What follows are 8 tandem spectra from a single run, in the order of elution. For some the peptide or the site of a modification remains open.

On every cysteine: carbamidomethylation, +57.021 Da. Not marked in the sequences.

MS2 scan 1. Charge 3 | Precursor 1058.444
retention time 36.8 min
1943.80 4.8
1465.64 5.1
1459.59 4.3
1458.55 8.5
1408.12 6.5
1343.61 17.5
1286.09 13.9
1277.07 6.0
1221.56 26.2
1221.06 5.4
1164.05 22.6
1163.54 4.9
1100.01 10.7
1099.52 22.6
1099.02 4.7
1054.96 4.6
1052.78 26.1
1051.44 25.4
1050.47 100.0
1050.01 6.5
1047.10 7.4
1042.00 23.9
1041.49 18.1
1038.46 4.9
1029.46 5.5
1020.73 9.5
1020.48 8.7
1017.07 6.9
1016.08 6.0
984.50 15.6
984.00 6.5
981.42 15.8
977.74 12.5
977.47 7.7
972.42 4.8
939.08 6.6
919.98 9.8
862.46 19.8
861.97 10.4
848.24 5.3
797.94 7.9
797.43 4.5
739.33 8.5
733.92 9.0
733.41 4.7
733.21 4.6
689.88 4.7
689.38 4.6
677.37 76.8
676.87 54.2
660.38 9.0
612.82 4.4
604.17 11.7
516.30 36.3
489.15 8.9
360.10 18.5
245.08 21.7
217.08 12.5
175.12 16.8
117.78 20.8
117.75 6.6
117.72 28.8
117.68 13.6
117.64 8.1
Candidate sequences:
#1 DEDEDEDEDDEDEQIPSHPPRRPSHGK, 99%
Calculated monoisotopic mass: 3172.3090 Da
Matched peaks: a2 = 217.08 | b2 = 245.08 | b3 = 360.10 | b4 = 489.15 | y9++ = 516.30 | b5 = 604.17 | y12++ = 676.87 | y12++ isotope = 677.37 | b6 = 733.21 | y13++ = 733.41 | y14++ = 797.43 | y14++ isotope = 797.94 | b7 = 848.24 | y15++ = 861.97 | y15++ isotope = 862.46 | y17++ = 984.00 | p-NH3+++ = 1052.78 | y19++ = 1099.02 | y20++ = 1163.54 | y21++ = 1221.06 | y22-NH3++ = 1277.07

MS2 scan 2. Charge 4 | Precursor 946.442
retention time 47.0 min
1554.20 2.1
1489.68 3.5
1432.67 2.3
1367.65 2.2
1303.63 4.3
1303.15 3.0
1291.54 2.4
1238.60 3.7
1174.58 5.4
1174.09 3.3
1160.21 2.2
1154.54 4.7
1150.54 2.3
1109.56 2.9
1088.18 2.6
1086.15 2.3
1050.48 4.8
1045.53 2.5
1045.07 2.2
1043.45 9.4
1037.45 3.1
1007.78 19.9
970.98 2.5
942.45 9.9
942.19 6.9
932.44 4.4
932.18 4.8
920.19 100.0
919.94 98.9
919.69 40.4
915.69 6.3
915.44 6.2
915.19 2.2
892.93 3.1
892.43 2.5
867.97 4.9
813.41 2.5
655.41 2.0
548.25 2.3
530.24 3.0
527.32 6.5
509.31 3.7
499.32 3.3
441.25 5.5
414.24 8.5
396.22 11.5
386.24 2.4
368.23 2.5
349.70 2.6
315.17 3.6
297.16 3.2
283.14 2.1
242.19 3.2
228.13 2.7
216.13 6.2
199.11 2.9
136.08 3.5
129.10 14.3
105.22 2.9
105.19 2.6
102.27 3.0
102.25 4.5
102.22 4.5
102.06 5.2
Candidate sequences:
#1 GGLSVIKPPTDEQQQRPQEEEEEEEDEKP[Oxidation]QCK, 40%
Matched peaks: immonium E = 102.06 | y1-H2O = 129.10 | b3 = 228.13 | b4-H2O = 297.16 | b4 = 315.17 | b8-NH3++ = 368.23 | a5 = 386.24 | b5-H2O = 396.22 | b5 = 414.24 | a6 = 499.32 | b6-H2O = 509.31 | b6 = 527.32 | y4-H2O = 530.24 | y4 = 548.25 | b7 = 655.41 | b16++ = 867.97 | y31++++ = 932.18 | y31++++ isotope = 932.44 | p-NH3++++ = 942.19 | y25+++ = 1043.45 | y26+++ = 1086.15 | b20++ = 1109.56 | b21++ = 1174.09 | b22++ = 1238.60 | b23++ = 1303.15 | b24++ = 1367.65 | b26++ = 1489.68 | b27++ = 1554.20

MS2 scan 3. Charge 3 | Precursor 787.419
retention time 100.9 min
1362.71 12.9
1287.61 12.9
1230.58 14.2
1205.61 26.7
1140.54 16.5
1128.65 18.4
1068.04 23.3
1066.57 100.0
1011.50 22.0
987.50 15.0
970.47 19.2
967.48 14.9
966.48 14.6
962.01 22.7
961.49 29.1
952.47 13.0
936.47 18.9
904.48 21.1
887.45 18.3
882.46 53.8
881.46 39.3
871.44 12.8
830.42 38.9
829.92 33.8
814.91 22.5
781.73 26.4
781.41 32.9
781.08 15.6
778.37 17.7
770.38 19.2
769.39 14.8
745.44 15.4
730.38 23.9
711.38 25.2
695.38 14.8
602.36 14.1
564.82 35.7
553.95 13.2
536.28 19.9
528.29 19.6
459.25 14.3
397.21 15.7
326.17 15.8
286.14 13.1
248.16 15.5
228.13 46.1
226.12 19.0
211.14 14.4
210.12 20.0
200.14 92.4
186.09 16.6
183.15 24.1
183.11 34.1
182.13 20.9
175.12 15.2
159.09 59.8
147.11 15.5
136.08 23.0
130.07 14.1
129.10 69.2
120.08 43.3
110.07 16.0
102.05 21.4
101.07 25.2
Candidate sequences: unknown

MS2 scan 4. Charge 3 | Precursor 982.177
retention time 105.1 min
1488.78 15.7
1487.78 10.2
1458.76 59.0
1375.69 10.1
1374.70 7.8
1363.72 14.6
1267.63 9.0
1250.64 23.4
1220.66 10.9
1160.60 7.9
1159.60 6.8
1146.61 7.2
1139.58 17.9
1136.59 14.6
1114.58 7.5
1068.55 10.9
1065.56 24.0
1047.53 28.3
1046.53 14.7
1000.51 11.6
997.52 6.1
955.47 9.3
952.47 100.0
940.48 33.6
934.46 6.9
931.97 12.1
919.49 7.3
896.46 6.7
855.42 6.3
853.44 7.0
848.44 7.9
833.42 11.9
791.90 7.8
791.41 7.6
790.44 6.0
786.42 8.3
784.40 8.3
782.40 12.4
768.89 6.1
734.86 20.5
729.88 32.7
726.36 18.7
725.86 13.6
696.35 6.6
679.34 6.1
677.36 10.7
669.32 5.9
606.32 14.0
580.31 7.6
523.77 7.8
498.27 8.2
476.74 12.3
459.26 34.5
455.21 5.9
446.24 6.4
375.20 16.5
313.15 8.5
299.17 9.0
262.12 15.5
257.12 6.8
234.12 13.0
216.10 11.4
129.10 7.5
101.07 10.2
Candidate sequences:
#1 TNDRPSIGNLAGANSLLNALPEEVIQHT, 99%
Calculated monoisotopic mass: 2943.5050 Da
Matched peaks: immonium Q = 101.07 | b2 = 216.10 | y2 = 257.12 | y5++ = 299.17 | internal PEEV = 455.21 | y8++ = 476.74 | y4 = 498.27 | y5-NH3 = 580.31 | internal PEEVIQ = 696.35 | b15-H2O++ = 725.86 | b15-H2O++ isotope = 726.36 | b15++ = 734.86 | b16-H2O++ = 782.40 | b7 = 784.40 | b16++ = 791.41 | y7 = 855.42 | b18-NH3++ = 896.46 | b19-NH3++ = 931.97 | y8-H2O = 934.46 | b19++ = 940.48 | y8 = 952.47 | b9 = 955.47 | y9-H2O = 1047.53 | y9 = 1065.56 | b10 = 1068.55 | y10 = 1136.59 | b11 = 1139.58 | y24-H2O++ = 1220.66 | y11 = 1250.64 | b13 = 1267.63 | y12 = 1363.72

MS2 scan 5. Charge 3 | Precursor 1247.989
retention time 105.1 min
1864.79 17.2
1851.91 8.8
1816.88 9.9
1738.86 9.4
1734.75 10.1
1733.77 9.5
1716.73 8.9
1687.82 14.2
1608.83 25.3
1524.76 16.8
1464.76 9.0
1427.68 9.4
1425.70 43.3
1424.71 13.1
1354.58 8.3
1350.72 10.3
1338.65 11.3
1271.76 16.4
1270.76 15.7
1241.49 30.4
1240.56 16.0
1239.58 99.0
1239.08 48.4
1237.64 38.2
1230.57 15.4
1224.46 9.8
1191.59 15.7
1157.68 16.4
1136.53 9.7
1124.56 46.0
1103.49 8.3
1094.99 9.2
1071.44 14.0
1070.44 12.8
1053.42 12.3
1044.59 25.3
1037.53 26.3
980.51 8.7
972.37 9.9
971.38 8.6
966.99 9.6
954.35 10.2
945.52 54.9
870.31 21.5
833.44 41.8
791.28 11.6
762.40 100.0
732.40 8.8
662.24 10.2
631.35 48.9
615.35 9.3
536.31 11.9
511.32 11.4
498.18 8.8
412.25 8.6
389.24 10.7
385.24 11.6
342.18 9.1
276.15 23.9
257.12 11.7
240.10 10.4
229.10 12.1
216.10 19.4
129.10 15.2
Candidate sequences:
#1 ALVQVVNCNGERVFDGELQEGGVLIVPQNFAVAAK at M+1, 40%
#2 ALVQVVNCN[Deamidated]GERVFDGELQEGGVLIVPQNFAVAAK, 15%
Matched peaks for the first candidate: y1-H2O = 129.10 | b4 = 412.25 | b5 = 511.32 | y9 = 945.52 | b9-H2O = 980.51 | b10-H2O = 1037.53 | y10 = 1044.59 | y11 = 1157.68 | y12 = 1270.76 | y12 isotope = 1271.76

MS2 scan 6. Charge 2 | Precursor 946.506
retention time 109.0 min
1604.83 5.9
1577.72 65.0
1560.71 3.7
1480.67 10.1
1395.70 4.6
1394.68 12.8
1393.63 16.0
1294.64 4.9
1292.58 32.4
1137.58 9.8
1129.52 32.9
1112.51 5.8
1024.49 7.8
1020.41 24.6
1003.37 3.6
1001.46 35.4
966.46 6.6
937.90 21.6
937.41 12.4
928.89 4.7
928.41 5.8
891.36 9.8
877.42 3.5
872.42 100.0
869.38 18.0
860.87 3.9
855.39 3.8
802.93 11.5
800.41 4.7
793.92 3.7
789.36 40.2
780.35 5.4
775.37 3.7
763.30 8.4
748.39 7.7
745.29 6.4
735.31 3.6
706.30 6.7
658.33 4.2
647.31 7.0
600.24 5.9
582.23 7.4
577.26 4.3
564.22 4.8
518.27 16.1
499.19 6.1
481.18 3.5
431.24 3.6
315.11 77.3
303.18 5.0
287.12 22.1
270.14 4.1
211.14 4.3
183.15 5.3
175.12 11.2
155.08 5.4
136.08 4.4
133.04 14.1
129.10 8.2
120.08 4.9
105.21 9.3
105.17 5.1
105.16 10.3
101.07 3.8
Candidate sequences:
#1 STVPLTGVIFEPFEEVK, 55%
Matched peaks: immonium F = 120.08 | y1-H2O = 129.10 | b3-H2O = 270.14 | y6 = 748.39 | y14-H2O++ = 793.92 | y14++ = 802.93 | y7 = 877.42 | y8 = 1024.49 | y9 = 1137.58 | y14 = 1604.83

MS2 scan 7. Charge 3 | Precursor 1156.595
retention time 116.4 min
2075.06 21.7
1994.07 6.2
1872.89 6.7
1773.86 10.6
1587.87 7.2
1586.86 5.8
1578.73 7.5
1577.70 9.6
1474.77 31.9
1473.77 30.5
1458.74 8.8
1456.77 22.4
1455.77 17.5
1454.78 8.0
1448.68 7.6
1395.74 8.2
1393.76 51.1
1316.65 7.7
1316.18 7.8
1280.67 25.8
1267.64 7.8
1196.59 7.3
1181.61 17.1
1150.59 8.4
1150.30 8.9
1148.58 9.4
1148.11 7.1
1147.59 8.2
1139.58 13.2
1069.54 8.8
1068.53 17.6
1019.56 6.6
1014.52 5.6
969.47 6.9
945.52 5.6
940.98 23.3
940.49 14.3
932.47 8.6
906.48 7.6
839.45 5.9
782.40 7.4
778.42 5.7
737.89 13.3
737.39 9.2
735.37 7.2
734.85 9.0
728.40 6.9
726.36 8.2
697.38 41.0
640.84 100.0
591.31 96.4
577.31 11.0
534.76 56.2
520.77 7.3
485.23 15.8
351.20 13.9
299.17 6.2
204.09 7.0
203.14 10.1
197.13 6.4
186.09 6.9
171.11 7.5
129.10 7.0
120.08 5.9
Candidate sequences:
#1 TNDRPSIGNLAGANSLLN[Deamidated]ALPEEVIQQTFNLR at M+1, 85%
Calculated monoisotopic mass: 3465.7852 Da
Matched peaks: immonium F = 120.08 | internal NLA = 299.17 | b15-NH3++ = 726.36 | y12-H2O++ = 728.40 | b15++ = 734.85 | y12++ = 737.39 | y12++ isotope = 737.89 | y6 = 778.42 | b16-H2O++ = 782.40 | y7 = 906.48 | b19-NH3++ = 932.47 | b19++ = 940.98 | y8 = 1019.56 | b10 = 1068.53 | b11 = 1139.58 | p-NH3+++ = 1150.59 | b12 = 1196.59 | b13 = 1267.64 | y12-H2O = 1455.77 | y12-NH3 = 1456.77 | y12 = 1473.77 | y12 isotope = 1474.77 | y13 = 1586.86 | y13 isotope = 1587.87

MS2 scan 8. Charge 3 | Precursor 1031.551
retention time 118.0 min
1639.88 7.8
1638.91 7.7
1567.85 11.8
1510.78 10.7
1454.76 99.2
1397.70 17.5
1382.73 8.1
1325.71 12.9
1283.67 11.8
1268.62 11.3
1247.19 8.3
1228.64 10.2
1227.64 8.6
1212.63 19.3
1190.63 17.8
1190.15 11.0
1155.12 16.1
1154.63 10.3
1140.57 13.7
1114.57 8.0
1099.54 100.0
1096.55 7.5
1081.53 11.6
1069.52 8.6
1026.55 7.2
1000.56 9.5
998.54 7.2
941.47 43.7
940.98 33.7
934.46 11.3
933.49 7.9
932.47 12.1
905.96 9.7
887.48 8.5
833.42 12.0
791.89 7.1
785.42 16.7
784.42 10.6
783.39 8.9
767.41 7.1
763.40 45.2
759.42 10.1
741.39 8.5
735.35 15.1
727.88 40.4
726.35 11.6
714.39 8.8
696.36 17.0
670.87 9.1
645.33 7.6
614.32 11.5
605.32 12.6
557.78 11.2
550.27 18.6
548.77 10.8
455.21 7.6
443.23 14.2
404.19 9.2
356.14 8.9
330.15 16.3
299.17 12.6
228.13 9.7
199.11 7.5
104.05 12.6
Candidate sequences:
#1 TPMIGTLAGANSLLNALPEEVIQHTFNLK, 90%
Calculated monoisotopic mass: 3091.6376 Da
Matched peaks: immonium M = 104.05 | b2 = 199.11 | internal LNA = 299.17 | b3 = 330.15 | internal PEE = 356.14 | b4 = 443.23 | internal PEEV = 455.21 | y5-NH3 = 605.32 | b7-H2O = 696.36 | b7 = 714.39 | y12++ = 727.88 | y6 = 759.42 | b8-H2O = 767.41 | y13++ = 784.42 | b8 = 785.42 | y7 = 887.48 | y8 = 1000.56 | b12-H2O = 1096.55 | b12 = 1114.57 | y21++ = 1154.63 | y22++ = 1190.15 | b13 = 1227.64 | b13 isotope = 1228.64 | y25++ = 1325.71 | b15 = 1454.76 | y13 = 1567.85 | b17 = 1638.91

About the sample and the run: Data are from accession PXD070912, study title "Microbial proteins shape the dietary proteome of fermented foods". Sample conditions: material: tempeh; extract: SDS lysate, S-Trap tryptic peptides. The proteins had been digested by trypsin. The measurements used Orbitrap Exploris 480 as the mass spectrometer and HCD for fragmentation.